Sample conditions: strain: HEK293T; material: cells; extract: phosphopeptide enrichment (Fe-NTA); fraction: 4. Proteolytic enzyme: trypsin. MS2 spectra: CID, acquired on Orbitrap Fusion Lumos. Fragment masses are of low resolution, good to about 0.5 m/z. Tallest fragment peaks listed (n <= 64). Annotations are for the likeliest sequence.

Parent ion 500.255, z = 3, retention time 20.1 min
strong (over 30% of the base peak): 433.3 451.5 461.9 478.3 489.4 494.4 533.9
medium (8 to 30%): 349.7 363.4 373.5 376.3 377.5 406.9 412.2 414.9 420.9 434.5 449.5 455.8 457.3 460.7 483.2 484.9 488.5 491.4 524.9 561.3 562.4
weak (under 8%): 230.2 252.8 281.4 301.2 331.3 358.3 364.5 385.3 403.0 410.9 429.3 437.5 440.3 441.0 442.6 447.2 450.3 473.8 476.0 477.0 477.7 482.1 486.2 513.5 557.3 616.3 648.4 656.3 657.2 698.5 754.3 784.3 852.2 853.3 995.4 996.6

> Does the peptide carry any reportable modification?
Yes (a TMT 6/10/11-plex tag on the N-terminus, phosphorylation on T4 and a TMT 6/10/11-plex tag on K10).

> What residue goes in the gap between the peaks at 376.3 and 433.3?
The two peaks differ by 57.0; this matches glycine (G), residue mass 57.0.

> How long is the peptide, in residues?
It has 10 residues.

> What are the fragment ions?
376.3 = y1, 433.3 = y2, 561.3 = y4, 648.4 = y5, 373.5 = y6^2+, 754.3 = b4, 995.4 = b7, 533.9 = b8^2+, 358.3 = y1-18, 414.9 = y7-98^2+, 440.3 = b2-18, 656.3 = b4-98, 420.9 = b6-98^2+, 460.7 = b6-18^2+, 449.5 = b7-98^2+, 489.4 = b7-18^2+, 484.9 = b8-98^2+, 524.9 = b8-18^2+, 513.5 = b9-98^2+, 494.4 = parent-18^3+, 434.5 = y2 13C, 657.2 = b4-98 13C, 996.6 = b7 13C

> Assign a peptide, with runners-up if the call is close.
[TMT6plex]-LDDT[Phospho]PSGAGK[TMT6plex]
Estimated confidence: 98%

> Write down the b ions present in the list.
b4, b7 and b8.